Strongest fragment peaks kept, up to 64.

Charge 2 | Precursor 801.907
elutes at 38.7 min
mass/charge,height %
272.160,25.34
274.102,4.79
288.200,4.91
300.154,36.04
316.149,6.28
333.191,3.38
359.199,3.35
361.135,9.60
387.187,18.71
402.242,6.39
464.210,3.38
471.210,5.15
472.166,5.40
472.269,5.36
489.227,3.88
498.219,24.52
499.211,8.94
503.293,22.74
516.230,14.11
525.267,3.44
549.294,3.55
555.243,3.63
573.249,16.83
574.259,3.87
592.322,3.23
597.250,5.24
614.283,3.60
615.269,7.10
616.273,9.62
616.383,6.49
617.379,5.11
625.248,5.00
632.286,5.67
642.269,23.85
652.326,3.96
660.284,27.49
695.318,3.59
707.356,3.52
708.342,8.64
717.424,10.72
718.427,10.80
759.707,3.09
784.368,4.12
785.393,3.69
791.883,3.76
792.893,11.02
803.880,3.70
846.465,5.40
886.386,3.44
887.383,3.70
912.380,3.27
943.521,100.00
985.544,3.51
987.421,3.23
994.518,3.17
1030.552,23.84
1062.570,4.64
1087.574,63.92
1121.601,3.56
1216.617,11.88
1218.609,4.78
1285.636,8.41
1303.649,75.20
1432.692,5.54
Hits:
- (cam)-LESEGSPETLTNLR (medium, 80%)
Peaks accounted for: 272.160 is a2+, 274.102 is int SEG, 288.200 is y2+, 300.154 is b2+, 361.135 is int SEGS, 387.187 is b3+, 402.242 is y3+, 472.269 is y8++, 498.219 is b4-H2O+, 503.293 is y4+, 516.230 is b4+, 555.243 is b5-H2O+, 573.249 is b5+, 616.383 is y5+, 632.286 is a6+, 642.269 is b6-H2O+, 652.326 is y12++, 660.284 is b6+, 708.342 is y13-NH3++, 717.424 is y6+, 792.893 is precursor-H2O++, 846.465 is y7+, 886.386 is b8+, 887.383 is b8+ isotope, 943.521 is y8+, 987.421 is b9+, 1030.552 is y9+, 1087.574 is y10+, 1216.617 is y11+, 1285.636 is y12-H2O+, 1303.649 is y12+, 1432.692 is y13+

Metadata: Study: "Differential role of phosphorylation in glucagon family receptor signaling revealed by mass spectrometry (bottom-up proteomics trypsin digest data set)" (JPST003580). Source organism: Homo sapiens. Sample conditions: strain: FreeStyle 293-F; material: cells; treatment: vehicle (DMSO); time: 10 min. Digestion was done with trypsin.